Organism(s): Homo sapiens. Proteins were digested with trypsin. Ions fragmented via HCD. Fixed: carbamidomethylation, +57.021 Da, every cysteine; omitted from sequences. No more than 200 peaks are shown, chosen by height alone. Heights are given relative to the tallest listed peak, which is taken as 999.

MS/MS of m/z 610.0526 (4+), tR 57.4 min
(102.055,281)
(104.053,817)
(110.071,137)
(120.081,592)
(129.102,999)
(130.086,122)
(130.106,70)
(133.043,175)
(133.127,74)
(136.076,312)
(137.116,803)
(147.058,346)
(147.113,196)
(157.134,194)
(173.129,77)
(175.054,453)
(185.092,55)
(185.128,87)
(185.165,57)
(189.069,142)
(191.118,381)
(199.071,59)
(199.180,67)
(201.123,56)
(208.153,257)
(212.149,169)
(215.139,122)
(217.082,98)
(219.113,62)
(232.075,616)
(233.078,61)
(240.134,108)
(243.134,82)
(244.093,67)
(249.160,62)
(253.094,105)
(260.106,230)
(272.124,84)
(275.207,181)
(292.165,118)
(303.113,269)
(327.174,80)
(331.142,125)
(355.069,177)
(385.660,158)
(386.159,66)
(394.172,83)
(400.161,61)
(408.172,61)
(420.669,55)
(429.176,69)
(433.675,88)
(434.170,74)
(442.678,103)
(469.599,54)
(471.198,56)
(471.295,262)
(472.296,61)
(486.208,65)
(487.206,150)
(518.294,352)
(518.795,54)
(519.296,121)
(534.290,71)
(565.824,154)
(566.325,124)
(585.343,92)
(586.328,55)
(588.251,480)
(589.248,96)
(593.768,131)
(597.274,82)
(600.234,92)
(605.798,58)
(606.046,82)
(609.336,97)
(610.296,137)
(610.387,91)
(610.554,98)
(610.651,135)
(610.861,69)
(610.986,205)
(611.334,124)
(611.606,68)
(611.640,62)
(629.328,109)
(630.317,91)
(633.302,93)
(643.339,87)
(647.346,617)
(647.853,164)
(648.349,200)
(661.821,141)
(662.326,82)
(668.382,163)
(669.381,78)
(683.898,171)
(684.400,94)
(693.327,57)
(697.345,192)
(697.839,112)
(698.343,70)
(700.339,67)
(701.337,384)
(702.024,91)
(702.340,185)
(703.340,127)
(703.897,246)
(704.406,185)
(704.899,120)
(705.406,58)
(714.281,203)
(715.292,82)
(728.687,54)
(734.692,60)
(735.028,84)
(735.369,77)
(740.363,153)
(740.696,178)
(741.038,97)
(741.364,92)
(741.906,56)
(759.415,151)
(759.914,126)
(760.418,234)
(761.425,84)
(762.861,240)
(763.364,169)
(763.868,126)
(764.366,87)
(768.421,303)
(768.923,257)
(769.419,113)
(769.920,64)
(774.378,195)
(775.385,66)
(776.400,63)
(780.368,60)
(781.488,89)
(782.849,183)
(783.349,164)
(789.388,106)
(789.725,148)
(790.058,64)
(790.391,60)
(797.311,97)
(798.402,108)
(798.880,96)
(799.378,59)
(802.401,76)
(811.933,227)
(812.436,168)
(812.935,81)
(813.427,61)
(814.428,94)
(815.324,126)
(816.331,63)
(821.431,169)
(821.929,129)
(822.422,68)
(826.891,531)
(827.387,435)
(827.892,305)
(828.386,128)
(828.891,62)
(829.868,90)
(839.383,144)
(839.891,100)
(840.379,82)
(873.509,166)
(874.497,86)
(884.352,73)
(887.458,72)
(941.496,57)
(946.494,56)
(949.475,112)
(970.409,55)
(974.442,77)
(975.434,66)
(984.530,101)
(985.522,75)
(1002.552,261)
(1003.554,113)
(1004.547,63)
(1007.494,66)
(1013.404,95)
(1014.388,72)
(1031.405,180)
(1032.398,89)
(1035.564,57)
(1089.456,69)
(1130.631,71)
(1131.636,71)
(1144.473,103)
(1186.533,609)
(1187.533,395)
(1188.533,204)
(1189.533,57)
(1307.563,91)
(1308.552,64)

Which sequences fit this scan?
1. AFDHENTSELYKELLENEKK - 99%

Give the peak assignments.
Imm-E: 102.055
Imm-H: 110.071
Imm-F: 120.081
y1-H2O: 129.102
y1-NH3: 130.086
y1-H2O 13C: 130.106
Imm-Y: 136.076
y1: 147.113
a2: 191.118
b2: 219.113
y2: 275.207
FDH internal: 400.161
b7++: 408.172
b8-H2O++: 442.678
y11+++: 469.599
b4: 471.198
y4: 518.294
y4 13C: 519.296
ELYK internal: 534.290
y9++: 565.824
y9++ 13C: 566.325
b5: 600.234
p-NH3++++: 605.798
p-NH3++++ 13C: 606.046
y5-H2O: 629.328
y5-NH3: 630.317
y17+++: 702.024
y11++: 703.897
b6: 714.281
y18+++: 740.363
y18+++ 13C: 740.696
y12-H2O++: 759.415
y12-H2O++ 13C: 759.914
y6: 760.418
y6 13C: 761.425
y12++: 768.421
y12++ 13C: 768.923
y12++ 13C2: 769.419
y12++ 13C3: 769.920
b13++: 782.849
b13++ 13C: 783.349
y19+++: 789.388
y19+++ 13C: 789.725
y19+++ 13C2: 790.058
y19+++ 13C3: 790.391
b7-H2O: 797.311
y13++: 811.933
y13++ 13C: 812.436
y13++ 13C2: 812.935
b7: 815.324
b7 13C: 816.331
b14++: 839.383
b14++ 13C: 839.891
y7: 873.509
b8-H2O: 884.352
y8-H2O: 984.530
y8: 1002.552
y8 13C: 1003.554
b9-H2O: 1013.404
b9-NH3: 1014.388
b9: 1031.405
y9: 1130.631
y9 13C: 1131.636
b10: 1144.473
b11: 1307.563